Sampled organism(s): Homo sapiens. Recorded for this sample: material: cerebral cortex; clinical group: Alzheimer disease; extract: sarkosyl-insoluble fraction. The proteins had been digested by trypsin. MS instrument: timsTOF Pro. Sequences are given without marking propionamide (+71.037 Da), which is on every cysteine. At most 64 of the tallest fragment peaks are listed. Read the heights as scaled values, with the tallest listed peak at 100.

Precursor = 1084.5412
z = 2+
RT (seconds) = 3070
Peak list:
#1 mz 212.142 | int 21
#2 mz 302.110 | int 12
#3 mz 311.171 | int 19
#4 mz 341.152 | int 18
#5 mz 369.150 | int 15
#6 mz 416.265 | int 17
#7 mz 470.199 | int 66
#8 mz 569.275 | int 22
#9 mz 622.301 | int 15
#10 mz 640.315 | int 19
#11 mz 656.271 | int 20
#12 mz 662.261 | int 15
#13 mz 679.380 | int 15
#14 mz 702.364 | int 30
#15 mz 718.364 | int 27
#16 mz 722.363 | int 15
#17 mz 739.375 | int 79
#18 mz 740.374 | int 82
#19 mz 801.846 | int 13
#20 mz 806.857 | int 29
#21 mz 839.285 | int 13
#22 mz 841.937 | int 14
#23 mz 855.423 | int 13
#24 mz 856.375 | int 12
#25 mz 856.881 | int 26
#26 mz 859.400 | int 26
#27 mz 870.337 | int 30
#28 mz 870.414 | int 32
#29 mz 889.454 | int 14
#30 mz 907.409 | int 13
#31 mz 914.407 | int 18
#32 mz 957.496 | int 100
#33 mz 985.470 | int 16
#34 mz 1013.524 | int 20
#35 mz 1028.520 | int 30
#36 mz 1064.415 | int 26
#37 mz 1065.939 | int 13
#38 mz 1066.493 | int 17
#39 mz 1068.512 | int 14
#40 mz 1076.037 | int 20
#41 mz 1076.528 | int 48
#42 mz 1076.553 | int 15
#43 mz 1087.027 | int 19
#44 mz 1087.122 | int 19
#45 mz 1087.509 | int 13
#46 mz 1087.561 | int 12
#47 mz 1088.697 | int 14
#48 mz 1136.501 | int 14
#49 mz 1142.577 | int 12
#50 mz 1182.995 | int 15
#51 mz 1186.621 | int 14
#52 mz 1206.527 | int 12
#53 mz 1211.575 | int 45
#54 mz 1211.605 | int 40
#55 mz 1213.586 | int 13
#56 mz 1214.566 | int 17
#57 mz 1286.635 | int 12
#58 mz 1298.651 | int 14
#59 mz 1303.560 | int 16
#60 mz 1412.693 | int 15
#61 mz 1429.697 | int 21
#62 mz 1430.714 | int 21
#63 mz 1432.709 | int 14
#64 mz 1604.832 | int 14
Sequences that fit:
  SGSHTVAVMNVGAPAAGMNAAVR (high, 90%)
Mods: none | Formula: C89H150N30O29S2 | Calculated monoisotopic mass: 2167.0626 Da | Precursor error: +2.4 ppm | Intensity explained: 41% | From protein: ATP-dependent 6-phosphofructokinase, muscle type (PFKM, P08237) | Residues: 398-420 | Taxon: Homo sapiens | Measured neutral mass: 2167.068 Da
Fragment ions:
311.171 internal APAA
369.150 b4
416.265 y4
470.199 b5
569.275 b6
622.301 b7-H2O
640.315 b7
718.364 y7
739.375 b8
870.414 b9
957.496 y10
1028.520 y11
1066.493 b11-NH3
1068.512 y12-NH3
1076.037 p-NH3++
1211.575 b13
1298.651 y14
1412.693 y15-NH3
1429.697 y15
1432.709 b16-H2O